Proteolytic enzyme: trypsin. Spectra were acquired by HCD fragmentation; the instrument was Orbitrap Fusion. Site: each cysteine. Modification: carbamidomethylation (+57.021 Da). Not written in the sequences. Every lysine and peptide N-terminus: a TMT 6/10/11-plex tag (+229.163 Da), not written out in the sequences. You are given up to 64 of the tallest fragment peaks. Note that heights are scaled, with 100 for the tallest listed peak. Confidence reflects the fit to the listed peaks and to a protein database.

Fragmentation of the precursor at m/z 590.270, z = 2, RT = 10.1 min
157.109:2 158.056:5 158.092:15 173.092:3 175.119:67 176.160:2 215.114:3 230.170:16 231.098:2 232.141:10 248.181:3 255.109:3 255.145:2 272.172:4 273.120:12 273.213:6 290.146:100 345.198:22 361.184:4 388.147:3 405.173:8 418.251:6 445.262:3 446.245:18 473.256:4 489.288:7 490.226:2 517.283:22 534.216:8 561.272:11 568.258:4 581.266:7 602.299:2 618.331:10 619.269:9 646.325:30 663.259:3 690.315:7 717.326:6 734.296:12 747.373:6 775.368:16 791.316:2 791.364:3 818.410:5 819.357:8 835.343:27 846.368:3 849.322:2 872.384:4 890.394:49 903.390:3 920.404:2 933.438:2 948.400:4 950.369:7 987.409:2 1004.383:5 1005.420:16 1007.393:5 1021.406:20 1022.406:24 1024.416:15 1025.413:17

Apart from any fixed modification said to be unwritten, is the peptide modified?
No modifications to list.

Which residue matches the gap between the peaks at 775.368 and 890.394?
Measured gap 115.026 versus residue mass 115.027: a match to aspartate (D).

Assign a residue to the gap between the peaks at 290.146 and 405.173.
A difference of 115.027 is observed; it matches aspartate (D), residue mass 115.027.

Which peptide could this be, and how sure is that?
DTAEEDDR, probability 99%

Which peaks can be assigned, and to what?
y1-H2O 157.109, y1-NH3 158.092, internal TA 173.092, y1 175.119, cleaved tag 230.170, y2-NH3 273.120, y2 290.146, b1 345.198, y3-NH3 388.147, y3 405.173, a2 418.251, b2 446.245, a3 489.288, b3 517.283, y4 534.216, precursor-H2O²⁺ 581.266, a4 618.331, b4 646.325, y5 663.259, y6 734.296, a5 747.373, b5 775.368, y7 835.343, b6-H2O 872.384, b6 890.394, b7-H2O 987.409, b7 1005.420

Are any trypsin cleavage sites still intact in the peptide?
No site was missed.